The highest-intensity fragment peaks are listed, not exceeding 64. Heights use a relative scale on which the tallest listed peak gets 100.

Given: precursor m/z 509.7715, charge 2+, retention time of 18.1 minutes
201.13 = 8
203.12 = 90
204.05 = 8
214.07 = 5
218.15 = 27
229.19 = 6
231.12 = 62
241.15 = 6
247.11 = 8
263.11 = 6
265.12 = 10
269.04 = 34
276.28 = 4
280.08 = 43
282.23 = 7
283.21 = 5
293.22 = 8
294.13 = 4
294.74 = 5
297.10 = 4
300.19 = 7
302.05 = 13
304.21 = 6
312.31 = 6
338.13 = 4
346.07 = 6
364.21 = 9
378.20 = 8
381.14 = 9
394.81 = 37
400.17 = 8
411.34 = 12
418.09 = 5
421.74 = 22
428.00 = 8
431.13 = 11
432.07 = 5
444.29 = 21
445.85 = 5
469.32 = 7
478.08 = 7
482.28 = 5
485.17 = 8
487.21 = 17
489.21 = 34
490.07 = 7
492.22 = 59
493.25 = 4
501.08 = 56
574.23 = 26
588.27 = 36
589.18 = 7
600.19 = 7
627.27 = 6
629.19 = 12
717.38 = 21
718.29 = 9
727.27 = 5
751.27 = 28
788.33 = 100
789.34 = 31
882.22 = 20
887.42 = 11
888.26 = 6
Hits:
#1 MVAEVGKER	almost certain
Molecular formula: C42H75N13O14S
Monoisotopic mass: 1017.5277 Da
Error: +0.7 ppm
Explained intensity: 52%
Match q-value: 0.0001
From protein: Aerobic glycerol-3-phosphate dehydrogenase (glpD, P18158)
Position in protein: 82-90
Organism: Bacillus subtilis
Peak identities:
203.12,a2+
231.12,b2+
294.74,y5++
302.05,b3+
304.21,y2+
394.81,y7++
431.13,b4+
444.29,y8++
489.21,y4+
490.07,y4+ iso1
501.08,precursor-H2O++
588.27,y5+
589.18,y5+ iso1
717.38,y6+
718.29,y6+ iso1
788.33,y7+
789.34,y7+ iso1
887.42,y8+
888.26,y8+ iso1

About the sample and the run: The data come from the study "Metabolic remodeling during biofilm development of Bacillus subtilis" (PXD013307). In terms of species, the sample is from Bacillus subtilis subsp. subtilis NCIB 3610 = ATCC 6051 = DSM 10. Experimental condition: strain: NCIB 3610; material: pellicle biofilm cells; time: 32 h. Protein cleavage by trypsin. The spectra were recorded with HCD fragmentation. MS2 resolution: low (0.5 m/z tolerance).